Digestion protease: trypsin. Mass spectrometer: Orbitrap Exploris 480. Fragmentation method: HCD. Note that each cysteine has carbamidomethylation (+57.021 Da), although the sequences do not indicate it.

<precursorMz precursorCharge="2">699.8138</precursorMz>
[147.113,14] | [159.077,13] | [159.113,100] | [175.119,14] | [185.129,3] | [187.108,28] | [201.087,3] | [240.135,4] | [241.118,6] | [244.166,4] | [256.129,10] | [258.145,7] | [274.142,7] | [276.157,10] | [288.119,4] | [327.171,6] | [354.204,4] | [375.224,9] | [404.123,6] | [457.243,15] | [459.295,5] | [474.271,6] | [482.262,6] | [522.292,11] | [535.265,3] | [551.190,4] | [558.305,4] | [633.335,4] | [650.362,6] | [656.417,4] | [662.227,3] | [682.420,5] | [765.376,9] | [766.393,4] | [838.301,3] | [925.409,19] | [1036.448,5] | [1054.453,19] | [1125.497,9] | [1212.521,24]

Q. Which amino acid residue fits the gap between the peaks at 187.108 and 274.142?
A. Here the gap is 87.034, a match for serine (S) with its residue mass of 87.032.

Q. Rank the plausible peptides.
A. SVSAECDQFVEK 0.99

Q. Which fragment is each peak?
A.
mz,ion
147.113,y1
159.077,internal SA
159.113,a2
187.108,b2
201.087,internal AE
256.129,b3-H2O
258.145,y2-H2O
274.142,b3
276.157,y2
288.119,internal SAE
327.171,b4-H2O
375.224,y3
404.123,internal CDQ
522.292,y4
551.190,internal CDQF
765.376,y6
925.409,y7
1036.448,y8-H2O
1054.453,y8
1125.497,y9
1212.521,y10

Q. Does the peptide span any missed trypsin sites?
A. Zero.

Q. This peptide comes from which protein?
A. BmP109 (692367, O15997), residues 824 to 835 (not unique: other genes encoding it, 1).

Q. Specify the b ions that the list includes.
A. b2 and b3.

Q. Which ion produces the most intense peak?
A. Assignment for m/z 159.113: a2, i.e. the first 2 residues (SV), charge 1+, minus CO.